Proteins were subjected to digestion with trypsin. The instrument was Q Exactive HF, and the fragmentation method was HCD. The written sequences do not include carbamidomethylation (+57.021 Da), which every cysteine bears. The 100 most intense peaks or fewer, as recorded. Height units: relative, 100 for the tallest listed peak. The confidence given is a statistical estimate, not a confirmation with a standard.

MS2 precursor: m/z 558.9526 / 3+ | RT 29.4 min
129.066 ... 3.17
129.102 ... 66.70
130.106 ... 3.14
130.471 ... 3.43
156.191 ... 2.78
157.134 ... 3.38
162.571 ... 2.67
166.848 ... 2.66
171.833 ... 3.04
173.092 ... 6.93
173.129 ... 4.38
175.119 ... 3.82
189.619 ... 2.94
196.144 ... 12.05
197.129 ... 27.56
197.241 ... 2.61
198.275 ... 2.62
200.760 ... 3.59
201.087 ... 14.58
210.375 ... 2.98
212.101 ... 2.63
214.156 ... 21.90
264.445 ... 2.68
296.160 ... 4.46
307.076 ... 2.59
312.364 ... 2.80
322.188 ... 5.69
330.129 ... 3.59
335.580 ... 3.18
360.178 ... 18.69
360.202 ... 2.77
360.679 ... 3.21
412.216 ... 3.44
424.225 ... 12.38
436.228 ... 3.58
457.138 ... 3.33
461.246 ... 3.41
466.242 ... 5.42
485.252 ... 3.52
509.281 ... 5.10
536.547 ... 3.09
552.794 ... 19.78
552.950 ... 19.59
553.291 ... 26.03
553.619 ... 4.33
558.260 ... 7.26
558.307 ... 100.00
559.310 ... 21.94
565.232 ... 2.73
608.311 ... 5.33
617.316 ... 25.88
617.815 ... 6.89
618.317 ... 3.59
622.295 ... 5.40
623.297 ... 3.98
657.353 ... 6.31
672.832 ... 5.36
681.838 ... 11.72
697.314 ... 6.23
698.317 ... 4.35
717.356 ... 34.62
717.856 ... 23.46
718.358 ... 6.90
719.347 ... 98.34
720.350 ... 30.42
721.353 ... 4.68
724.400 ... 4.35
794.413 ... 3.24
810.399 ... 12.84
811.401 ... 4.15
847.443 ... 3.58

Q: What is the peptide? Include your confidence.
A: QIAEESGLKPGEFNR
ID confidence: confident, 98%

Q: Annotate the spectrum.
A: int AE-CO at 173.092, y_1 at 175.119, int AE at 201.087, a_2 at 214.156, b_3-NH3 at 296.160, int AEE at 330.129, y_6²⁺ at 360.178, y_6²⁺+i at 360.679, y_7²⁺ at 424.225, y_3 at 436.228, y_9²⁺ at 509.281, y_10²⁺ at 552.794, precursor-H2O³⁺ at 552.950, y_10²⁺+i at 553.291, y_11-H2O²⁺ at 608.311, y_11²⁺ at 617.316, y_11²⁺+i at 617.815, y_11²⁺+2i at 618.317, y_5 at 622.295, y_5+i at 623.297, y_12-H2O²⁺ at 672.832, y_12²⁺ at 681.838, b_7-H2O at 697.314, b_7-H2O+i at 698.317, y_13²⁺ at 717.356, y_13²⁺+i at 717.856, y_13²⁺+2i at 718.358, y_6 at 719.347, y_6+i at 720.350, y_6+2i at 721.353, b_8-H2O at 810.399, b_8-H2O+i at 811.401, y_7 at 847.443